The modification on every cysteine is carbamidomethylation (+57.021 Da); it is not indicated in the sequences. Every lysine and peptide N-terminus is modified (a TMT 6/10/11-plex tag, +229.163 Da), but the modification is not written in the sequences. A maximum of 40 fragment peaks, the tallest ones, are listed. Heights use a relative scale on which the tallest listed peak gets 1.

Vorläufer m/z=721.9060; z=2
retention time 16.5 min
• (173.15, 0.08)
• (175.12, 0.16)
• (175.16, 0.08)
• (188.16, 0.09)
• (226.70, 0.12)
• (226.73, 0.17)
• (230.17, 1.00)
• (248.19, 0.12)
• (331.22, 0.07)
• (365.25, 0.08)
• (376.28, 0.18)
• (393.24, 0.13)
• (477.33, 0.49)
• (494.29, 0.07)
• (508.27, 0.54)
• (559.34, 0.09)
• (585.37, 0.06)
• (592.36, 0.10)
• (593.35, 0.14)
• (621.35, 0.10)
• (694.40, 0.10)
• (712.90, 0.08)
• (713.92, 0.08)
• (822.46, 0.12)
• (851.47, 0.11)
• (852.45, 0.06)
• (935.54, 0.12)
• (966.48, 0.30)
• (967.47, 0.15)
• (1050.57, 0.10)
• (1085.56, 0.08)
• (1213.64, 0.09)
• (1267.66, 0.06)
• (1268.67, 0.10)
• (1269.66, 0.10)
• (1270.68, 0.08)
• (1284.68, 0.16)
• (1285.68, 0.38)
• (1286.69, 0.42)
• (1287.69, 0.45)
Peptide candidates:
#1 YDLTEDTK 99%
Formula: C58[13C]8H105N11[15N]2O22
Matched intensity: 52%
Backbone bonds with an ion: 6 of 7
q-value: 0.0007
Measured neutral mass: 1441.797 Da
Order taken from the database: T4-E5
What each peak is:
• (173.15, 0.08) <n/a>
• (175.12, 0.16) <n/a>
• (175.16, 0.08) <n/a>
• (188.16, 0.09) <n/a>
• (226.70, 0.12) <n/a>
• (226.73, 0.17) <n/a>
• (230.17, 1.00) <tag ion>
• (248.19, 0.12) <n/a>
• (331.22, 0.07) <n/a>
• (365.25, 0.08) <a1+>
• (376.28, 0.18) <y1+>
• (393.24, 0.13) <b1+>
• (477.33, 0.49) <y2+>
• (494.29, 0.07) <n/a>
• (508.27, 0.54) <b2+>
• (559.34, 0.09) <n/a>
• (585.37, 0.06) <n/a>
• (592.36, 0.10) <y3+>
• (593.35, 0.14) <a3+>
• (621.35, 0.10) <b3+>
• (694.40, 0.10) <n/a>
• (712.90, 0.08) <p-H2O++>
• (713.92, 0.08) <n/a>
• (822.46, 0.12) <y5+>
• (851.47, 0.11) <n/a>
• (852.45, 0.06) <n/a>
• (935.54, 0.12) <y6+>
• (966.48, 0.30) <b6+>
• (967.47, 0.15) <b6+ 13C>
• (1050.57, 0.10) <y7+>
• (1085.56, 0.08) <n/a>
• (1213.64, 0.09) <n/a>
• (1267.66, 0.06) <n/a>
• (1268.67, 0.10) <n/a>
• (1269.66, 0.10) <n/a>
• (1270.68, 0.08) <n/a>
• (1284.68, 0.16) <n/a>
• (1285.68, 0.38) <n/a>
• (1286.69, 0.42) <n/a>
• (1287.69, 0.45) <n/a>

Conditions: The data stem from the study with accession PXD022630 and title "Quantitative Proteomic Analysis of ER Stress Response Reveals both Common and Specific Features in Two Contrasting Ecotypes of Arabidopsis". Sample source (organism): Arabidopsis thaliana. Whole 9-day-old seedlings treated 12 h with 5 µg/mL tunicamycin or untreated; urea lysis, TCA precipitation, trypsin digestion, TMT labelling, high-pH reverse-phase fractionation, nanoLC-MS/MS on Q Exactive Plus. Sample conditions: material: whole seedlings. Protease: trypsin. The peptide ions were fragmented by HCD.